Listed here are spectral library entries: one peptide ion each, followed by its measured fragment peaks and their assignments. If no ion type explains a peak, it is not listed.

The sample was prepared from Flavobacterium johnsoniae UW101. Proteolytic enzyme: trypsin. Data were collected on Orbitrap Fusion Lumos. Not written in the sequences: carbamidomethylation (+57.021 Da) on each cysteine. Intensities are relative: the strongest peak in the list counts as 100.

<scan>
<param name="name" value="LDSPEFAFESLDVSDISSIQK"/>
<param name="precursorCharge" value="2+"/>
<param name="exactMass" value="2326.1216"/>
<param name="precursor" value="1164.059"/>
<mz>201.122 229.117 258.143 275.171 296.122 298.138 314.134 316.149 374.169 445.206 475.285 562.317 675.397 760.346 877.455 976.531 1091.545 1204.643 1291.658 1420.705 1567.775 1568.777</mz>
<rel>22 27 65 24 24 31 55 45 51 35 32 100 40 31 28 40 39 40 56 43 35 37</rel>
<ion>"a2" "b2" "y2-NH3" "y2" "internal SPE-H2O" "b3-H2O" "internal SPE" "b3" "internal PEF" "internal PEFA" "y4" "y5" "y6" "b7" "y8" "y9" "y10" "y11" "y12" "y13" "y14" "y14 isotope"</ion>
</scan>
How sure: very strong

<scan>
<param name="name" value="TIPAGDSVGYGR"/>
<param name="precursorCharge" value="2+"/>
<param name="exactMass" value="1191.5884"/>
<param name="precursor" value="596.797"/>
<mz>136.075 141.101 158.092 169.096 175.118 187.143 197.127 215.113 215.138 221.091 226.117 232.139 244.092 284.196 341.144 378.175 395.202 428.175 435.198 452.223 480.729 489.733 527.243 551.291 620.312 638.322 753.348 792.359 810.369 881.406 960.449 961.439 978.457</mz>
<rel>3 31 1 28 5 80 1 1 14 1 8 4 1 1 17 1 3 3 2 26 3 81 1 10 2 48 12 2 100 95 3 4 96</rel>
<ion>"Y immonium" "internal PA-CO" "y1-NH3" "internal PA" "y1" "a2" "b2-H2O" "y2-NH3" "b2" "internal GY" "internal PAG" "y2" "internal AGD" "a3" "internal PAGD" "y3-NH3" "y3" "internal PAGDS" "y4-NH3" "y4" "y10-H2O++" "y10++" "internal PAGDSV" "y5" "y6-H2O" "y6" "y7" "y8-H2O" "y8" "y9" "y10-H2O" "y10-NH3" "y10"</ion>
</scan>
How sure: very strong

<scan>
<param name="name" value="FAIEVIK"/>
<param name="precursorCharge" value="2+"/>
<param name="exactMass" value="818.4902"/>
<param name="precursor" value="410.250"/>
<mz>102.054 120.080 129.101 130.085 147.112 157.133 185.128 191.117 201.121 215.138 219.112 225.121 229.117 242.186 243.133 260.196 314.170 342.201 359.264 413.238 470.293 488.305 601.388 672.425</mz>
<rel>1 100 13 11 21 5 7 21 3 4 10 2 5 2 24 15 16 15 9 9 3 9 14 15</rel>
<ion>"E immonium" "F immonium" "y1-H2O" "y1-NH3" "y1" "internal AI-CO" "internal AI" "a2" "internal EV-CO" "internal IE-CO" "b2" "internal IE-H2O" "internal EV" "y2-H2O" "internal IE" "y2" "internal AIE" "internal IEV" "y3" "internal AIEV" "y4-H2O" "y4" "y5" "y6"</ion>
</scan>
How sure: very strong

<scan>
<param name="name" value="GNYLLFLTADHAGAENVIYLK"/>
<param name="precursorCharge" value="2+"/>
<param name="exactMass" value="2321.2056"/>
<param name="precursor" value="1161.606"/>
<mz>172.070 249.158 260.195 261.158 277.153 307.139 335.133 390.236 420.221 423.258 431.190 448.216 533.305 536.342 544.273 561.299 691.342 708.366 749.450 804.423 1006.550 1077.586 1214.642 1316.653 1329.665 1400.708 1501.752 1614.832 1687.791 1761.897 1762.902 1786.858</mz>
<rel>23 20 25 7 19 8 100 6 16 36 22 35 11 13 16 18 13 12 8 7 18 17 25 6 10 12 22 13 8 10 13 11</rel>
<ion>"b2" "internal YL-CO" "y2" "internal LF" "internal YL" "a3" "b3" "internal YLL" "a4" "y3" "b4-NH3" "b4" "a5" "y4" "b5-NH3" "b5" "b6-NH3" "b6" "y6" "b7-NH3" "y9" "y10" "y11" "b12" "y12" "y13" "y14" "y15" "b16" "y16" "y16 isotope" "b17"</ion>
</scan>
How sure: very strong